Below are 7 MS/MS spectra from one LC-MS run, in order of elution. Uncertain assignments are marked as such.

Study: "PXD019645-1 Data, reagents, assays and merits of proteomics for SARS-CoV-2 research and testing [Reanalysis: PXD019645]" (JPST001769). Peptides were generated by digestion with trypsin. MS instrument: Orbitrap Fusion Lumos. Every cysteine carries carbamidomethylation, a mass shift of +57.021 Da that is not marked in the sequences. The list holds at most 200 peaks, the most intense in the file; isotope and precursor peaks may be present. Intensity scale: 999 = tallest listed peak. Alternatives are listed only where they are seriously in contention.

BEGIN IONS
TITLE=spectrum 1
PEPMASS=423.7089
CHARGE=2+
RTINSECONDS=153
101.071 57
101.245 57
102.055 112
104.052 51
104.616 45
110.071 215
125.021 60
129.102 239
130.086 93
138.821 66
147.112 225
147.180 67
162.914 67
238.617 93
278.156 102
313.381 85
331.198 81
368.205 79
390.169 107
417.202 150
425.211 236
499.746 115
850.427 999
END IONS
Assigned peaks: no ion series assigned
What it could be: no confident match

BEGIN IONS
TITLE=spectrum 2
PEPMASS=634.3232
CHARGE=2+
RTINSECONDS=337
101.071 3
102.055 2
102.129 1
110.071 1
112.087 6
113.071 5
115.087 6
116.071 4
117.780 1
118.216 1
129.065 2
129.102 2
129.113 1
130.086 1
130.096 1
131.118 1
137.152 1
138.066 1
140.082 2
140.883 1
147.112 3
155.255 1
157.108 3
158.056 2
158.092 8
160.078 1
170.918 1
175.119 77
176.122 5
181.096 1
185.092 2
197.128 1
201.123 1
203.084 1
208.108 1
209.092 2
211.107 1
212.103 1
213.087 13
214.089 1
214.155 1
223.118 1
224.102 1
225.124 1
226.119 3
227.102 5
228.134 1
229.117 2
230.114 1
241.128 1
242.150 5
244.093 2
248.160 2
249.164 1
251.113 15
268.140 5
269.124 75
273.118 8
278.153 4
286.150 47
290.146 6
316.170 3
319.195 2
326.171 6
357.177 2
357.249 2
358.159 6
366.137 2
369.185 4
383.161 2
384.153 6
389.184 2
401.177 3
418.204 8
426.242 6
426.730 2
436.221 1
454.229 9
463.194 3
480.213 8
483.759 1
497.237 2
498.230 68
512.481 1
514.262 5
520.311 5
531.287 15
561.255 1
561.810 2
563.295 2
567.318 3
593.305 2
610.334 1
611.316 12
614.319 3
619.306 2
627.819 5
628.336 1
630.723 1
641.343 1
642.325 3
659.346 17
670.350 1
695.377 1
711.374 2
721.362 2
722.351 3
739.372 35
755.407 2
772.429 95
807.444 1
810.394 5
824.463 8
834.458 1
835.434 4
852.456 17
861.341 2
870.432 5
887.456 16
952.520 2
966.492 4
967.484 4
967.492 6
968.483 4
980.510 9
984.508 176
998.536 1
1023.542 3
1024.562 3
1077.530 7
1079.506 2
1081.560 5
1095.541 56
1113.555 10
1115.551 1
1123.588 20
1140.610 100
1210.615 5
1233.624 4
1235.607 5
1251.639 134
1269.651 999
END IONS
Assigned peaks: no ion series assigned
What it could be: no confident match

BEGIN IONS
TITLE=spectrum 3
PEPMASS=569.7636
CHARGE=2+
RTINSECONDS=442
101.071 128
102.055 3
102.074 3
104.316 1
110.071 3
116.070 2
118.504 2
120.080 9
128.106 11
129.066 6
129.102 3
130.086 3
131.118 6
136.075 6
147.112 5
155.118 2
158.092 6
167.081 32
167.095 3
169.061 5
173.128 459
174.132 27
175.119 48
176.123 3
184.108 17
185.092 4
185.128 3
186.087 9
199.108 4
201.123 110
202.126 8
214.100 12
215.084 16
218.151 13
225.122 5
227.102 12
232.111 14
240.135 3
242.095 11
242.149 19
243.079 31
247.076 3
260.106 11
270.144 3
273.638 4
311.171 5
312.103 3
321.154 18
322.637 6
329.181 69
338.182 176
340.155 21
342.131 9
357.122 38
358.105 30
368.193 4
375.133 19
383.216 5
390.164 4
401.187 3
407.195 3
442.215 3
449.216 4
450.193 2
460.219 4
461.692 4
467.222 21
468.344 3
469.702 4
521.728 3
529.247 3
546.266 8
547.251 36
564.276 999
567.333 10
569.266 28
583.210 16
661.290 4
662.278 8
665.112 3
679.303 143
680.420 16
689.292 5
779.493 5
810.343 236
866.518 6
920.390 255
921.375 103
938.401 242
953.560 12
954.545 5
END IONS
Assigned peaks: no ion series assigned
What it could be: not identified

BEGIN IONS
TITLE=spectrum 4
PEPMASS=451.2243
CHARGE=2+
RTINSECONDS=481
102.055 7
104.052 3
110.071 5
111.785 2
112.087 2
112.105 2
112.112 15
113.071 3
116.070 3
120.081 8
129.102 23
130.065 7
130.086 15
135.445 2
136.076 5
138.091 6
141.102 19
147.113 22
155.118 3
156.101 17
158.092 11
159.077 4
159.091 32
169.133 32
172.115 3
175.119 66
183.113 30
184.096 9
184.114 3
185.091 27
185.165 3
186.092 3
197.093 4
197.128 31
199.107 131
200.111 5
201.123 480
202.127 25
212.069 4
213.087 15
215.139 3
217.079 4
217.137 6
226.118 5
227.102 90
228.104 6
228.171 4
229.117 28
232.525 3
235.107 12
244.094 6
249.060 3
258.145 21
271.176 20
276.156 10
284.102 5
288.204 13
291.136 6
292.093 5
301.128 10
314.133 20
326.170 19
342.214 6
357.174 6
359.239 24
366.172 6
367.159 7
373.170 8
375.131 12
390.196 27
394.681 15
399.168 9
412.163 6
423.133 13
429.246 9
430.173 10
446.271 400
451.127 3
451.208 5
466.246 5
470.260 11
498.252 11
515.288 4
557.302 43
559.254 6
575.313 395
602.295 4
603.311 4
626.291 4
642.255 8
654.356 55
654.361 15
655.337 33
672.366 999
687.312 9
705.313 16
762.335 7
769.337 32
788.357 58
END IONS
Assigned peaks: no ion series assigned
What it could be: not identified

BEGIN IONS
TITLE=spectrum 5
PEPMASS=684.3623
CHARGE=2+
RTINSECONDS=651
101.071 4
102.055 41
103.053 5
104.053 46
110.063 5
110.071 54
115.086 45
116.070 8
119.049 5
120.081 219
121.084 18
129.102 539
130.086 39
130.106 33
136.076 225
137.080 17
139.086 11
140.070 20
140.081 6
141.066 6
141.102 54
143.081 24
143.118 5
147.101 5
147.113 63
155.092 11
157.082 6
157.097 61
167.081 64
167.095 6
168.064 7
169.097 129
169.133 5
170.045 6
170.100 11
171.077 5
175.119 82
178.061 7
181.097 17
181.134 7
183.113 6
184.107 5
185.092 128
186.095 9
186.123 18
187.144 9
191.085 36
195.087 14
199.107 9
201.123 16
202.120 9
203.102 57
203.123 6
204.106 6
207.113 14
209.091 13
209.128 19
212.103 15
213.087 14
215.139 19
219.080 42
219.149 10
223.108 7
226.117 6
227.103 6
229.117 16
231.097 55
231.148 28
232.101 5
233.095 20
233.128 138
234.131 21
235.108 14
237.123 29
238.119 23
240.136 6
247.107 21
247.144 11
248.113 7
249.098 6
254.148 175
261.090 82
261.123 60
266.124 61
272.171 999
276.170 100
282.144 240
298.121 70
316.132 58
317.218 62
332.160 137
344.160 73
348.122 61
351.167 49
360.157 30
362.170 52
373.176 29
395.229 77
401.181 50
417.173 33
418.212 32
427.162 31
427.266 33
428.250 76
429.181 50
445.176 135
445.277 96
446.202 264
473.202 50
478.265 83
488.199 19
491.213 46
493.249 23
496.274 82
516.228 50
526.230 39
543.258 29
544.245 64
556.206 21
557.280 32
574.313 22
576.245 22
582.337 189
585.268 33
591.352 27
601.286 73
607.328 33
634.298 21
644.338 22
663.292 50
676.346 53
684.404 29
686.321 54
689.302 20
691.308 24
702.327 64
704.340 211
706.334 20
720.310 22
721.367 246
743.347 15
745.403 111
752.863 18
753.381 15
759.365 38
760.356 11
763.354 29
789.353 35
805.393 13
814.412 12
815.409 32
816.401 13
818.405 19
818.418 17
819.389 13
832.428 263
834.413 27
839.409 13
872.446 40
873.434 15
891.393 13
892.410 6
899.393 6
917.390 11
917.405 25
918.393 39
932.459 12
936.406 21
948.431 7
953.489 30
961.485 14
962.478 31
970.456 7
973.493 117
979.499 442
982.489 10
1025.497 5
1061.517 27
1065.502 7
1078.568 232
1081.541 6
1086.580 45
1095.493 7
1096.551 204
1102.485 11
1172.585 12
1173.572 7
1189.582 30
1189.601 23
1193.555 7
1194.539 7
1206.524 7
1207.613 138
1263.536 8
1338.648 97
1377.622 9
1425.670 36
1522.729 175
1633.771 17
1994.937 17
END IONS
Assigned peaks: no ion series assigned
What it could be: no confident match

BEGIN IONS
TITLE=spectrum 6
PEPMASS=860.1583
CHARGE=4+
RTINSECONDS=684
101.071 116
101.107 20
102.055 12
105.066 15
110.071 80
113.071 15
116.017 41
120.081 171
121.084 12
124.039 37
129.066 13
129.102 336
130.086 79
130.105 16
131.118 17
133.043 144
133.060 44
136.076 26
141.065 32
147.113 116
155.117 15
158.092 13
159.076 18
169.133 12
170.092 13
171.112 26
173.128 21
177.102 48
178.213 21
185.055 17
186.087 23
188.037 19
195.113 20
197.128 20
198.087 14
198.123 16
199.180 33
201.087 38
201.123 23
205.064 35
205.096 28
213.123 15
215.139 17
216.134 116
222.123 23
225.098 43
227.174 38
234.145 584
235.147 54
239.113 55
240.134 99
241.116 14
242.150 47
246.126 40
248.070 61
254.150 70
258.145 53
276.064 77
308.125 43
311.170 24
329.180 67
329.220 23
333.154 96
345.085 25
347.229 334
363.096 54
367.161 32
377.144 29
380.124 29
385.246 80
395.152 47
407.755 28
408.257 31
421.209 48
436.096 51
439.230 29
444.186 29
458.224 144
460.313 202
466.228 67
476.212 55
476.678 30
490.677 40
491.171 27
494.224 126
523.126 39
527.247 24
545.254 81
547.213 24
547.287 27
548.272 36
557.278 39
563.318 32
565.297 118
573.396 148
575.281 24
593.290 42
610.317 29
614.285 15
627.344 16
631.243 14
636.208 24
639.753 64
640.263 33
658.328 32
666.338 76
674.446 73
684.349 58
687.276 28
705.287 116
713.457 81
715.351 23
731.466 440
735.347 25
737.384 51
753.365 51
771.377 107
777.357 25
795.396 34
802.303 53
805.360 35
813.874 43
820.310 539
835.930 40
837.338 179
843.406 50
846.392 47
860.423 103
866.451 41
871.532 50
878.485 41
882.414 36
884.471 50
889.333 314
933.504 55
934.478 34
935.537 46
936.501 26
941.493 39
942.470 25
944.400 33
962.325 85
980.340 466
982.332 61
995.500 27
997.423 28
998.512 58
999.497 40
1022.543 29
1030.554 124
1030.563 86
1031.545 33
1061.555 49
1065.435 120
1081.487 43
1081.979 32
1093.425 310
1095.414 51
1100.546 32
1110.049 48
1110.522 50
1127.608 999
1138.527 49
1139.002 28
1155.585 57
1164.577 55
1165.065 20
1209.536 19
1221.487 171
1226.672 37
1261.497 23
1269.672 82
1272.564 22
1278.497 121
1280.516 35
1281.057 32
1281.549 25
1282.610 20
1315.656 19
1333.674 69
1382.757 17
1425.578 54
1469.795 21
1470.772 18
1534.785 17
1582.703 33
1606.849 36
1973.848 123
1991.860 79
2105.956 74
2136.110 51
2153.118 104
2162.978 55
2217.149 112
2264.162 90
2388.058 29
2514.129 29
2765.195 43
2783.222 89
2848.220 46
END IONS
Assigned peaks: no ion series assigned
What it could be: unassigned

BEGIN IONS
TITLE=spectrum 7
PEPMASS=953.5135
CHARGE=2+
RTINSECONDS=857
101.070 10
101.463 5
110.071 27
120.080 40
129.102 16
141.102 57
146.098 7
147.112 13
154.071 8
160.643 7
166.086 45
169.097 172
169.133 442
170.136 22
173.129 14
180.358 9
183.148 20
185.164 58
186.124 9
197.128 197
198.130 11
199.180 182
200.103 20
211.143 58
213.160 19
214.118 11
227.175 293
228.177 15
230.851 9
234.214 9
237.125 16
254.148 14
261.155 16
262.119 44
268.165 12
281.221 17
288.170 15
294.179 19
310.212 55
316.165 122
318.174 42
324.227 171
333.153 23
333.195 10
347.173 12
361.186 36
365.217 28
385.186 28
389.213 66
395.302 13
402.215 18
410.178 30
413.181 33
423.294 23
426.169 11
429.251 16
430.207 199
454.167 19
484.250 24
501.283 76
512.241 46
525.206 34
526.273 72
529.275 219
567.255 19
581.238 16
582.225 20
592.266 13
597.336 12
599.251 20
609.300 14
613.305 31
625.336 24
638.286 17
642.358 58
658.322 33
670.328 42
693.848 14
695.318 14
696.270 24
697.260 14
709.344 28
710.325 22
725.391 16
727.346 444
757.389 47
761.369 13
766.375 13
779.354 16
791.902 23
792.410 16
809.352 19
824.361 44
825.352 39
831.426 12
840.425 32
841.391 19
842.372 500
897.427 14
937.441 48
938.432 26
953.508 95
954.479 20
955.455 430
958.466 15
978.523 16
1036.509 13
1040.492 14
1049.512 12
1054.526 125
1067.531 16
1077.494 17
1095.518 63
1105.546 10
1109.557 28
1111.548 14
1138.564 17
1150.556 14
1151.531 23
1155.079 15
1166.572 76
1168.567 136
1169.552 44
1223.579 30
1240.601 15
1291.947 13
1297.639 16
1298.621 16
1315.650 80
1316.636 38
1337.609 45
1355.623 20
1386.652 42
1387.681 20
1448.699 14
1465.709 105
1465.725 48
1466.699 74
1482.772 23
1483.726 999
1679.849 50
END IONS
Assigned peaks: no ion series assigned
What it could be: unassigned